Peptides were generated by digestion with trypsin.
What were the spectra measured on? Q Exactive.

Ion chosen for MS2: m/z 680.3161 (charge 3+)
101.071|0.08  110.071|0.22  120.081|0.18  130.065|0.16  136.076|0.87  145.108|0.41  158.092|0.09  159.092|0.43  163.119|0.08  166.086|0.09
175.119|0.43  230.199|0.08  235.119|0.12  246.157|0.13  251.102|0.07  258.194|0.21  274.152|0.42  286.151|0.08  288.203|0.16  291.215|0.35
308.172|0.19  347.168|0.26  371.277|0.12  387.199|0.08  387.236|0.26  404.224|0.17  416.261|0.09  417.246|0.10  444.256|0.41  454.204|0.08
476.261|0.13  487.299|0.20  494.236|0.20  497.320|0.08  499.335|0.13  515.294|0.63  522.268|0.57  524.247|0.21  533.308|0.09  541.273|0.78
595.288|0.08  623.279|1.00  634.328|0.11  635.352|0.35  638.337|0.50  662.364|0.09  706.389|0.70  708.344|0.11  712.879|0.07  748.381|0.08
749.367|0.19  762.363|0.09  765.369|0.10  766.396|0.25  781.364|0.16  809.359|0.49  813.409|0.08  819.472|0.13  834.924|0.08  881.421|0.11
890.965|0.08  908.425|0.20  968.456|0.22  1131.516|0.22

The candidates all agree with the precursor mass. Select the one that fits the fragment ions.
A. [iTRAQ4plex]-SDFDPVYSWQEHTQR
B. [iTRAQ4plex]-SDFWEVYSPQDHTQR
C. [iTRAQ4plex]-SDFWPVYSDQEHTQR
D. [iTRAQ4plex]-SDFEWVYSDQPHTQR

Answer: D
b and y ions matched: 5 for A, 9 for B, 4 for C and 12 for D.

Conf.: near certain, 99%
Peak identities:
  101.071 Q immonium
  110.071 H immonium
  120.081 F immonium
  136.076 Y immonium
  145.108 cleaved tag
  158.092 y1-NH3
  159.092 W immonium
  175.119 y1
  235.119 internal PH
  251.102 internal YS
  286.151 y2-NH3
  347.168 b2
  387.199 y3-NH3
  404.224 y3
  494.236 b3
  595.288 a4
  623.279 b4
  638.337 y5
  748.381 y6-H2O
  749.367 y6-NH3
  766.396 y6
  781.364 a5
  809.359 b5
  881.421 y7
  908.425 b6
  968.456 y8
  1131.516 y9